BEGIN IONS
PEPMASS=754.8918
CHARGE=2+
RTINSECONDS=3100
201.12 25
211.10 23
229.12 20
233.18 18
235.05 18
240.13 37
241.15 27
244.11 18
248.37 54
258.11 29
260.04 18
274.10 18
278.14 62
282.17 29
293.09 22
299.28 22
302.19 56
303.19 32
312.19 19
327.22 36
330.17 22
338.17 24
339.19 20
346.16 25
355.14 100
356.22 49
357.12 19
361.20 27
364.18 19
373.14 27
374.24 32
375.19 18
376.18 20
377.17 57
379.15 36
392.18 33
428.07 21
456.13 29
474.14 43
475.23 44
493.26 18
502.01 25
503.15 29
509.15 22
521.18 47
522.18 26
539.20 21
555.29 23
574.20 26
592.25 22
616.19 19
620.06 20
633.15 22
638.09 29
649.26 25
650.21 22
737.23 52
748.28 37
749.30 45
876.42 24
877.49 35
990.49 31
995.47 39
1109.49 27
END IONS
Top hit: EQDFLQVQFNLK 99%
PTMs: none; Theoretical neutral mass: 1507.7671 Da; Cleavages seen: 8 of 11; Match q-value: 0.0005; Source protein: Endonuclease V (nfi, P96724); Residues: 14-25; Protein's organism: Bacillus subtilis; Observed mass: 1507.769 Da; Residues the ladder does not order: E1-Q2, F4-L5, L11-K12
Identified fragments: 240.13 is b2-H2O; 258.11 is b2; 260.04 is y2; 355.14 is b3-H2O; 373.14 is b3; 374.24 is y3; 502.01 is b4-H2O; 503.15 is b4-NH3 or y4-H2O; 521.18 is y4; 616.19 is b5-NH3; 633.15 is b5; 649.26 is y5; 748.28 is y6; 876.42 is y7

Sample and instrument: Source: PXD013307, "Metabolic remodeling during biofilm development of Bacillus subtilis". The biological material was derived from Bacillus subtilis subsp. subtilis NCIB 3610 = ATCC 6051 = DSM 10. Conditions of this sample: strain: NCIB 3610; material: pellicle biofilm cells; time: 32 h. The protein sample was treated with trypsin for digestion. Ion dissociation was performed by HCD. Low-resolution MS/MS; allow 0.5 m/z on fragment masses.